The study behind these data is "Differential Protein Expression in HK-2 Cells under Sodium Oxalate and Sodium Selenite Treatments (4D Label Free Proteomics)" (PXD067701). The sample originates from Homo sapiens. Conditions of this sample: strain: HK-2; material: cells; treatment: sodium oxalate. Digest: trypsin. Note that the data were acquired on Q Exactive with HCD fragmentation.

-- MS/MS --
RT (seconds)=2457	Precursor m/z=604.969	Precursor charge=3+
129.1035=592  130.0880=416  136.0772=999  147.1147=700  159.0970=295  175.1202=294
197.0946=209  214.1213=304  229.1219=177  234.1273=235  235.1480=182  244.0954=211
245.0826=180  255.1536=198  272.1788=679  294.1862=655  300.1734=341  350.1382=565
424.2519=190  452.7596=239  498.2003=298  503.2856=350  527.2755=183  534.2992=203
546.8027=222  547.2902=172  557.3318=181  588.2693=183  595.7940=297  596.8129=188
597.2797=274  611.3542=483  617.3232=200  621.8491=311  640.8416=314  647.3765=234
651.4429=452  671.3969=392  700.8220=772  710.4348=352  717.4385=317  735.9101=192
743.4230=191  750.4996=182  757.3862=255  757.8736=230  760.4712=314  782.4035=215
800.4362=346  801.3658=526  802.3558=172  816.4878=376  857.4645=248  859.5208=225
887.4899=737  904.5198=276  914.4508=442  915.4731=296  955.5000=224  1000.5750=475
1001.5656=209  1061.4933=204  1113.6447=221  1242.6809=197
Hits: no peptide assigned